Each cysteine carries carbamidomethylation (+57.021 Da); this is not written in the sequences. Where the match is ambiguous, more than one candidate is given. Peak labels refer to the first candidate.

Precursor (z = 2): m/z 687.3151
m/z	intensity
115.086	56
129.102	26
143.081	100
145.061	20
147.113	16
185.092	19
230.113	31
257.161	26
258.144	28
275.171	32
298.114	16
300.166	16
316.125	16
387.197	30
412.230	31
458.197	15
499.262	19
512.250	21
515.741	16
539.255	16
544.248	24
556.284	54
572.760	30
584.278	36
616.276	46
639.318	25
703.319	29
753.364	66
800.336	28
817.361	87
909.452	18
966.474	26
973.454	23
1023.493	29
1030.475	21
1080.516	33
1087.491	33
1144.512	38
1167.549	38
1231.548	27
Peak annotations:
y1	147.113
y2	275.171
y3	412.230
y4	499.262
y5	556.284
y6	703.319
y7	817.361
y9	973.454
y10	1030.475
y10^2	515.741
y11	1087.491
y11^2	544.248
y12	1144.512
y12^2	572.760
y13	1231.548
y13^2	616.276
b2	143.081
b3	230.113
b7	458.197
y1-18	129.102
y2-18	257.161
y2-17	258.144
y6-64	639.318
y7-64	753.364
y9-64	909.452
y10-64	966.474
y11-64	1023.493
y11-64^2	512.250
y12-64	1080.516
y13-64	1167.549
y13-64^2	584.278
b8-18	539.255
b10-18	800.336
a2	115.086
SG internal	145.061
Potential peptides:
* AASGGGGVNM(+15.99)GSHQK	almost certain
Chemical formula: C53H88N20O21S
Theoretical neutral mass: 1372.6154 Da
Share of listed intensity explained: 92%
Backbone bonds with an ion: 13 of 14
Source protein: Gamma-adducin (ADD3, Q9UEY8)
Location: 349-363
Neutral mass: 1372.616 Da
Residues whose order the peaks leave open: none

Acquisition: Species of origin: Homo sapiens. The sample: clinical group: histologically normal; time: adult; material: frontal cortex; extract: basic reversed-phase peptide fractionation; method: basic reversed-phase fractionation, LTQ Orbitrap Elite; fraction: 07. How were the ions fragmented? By HCD.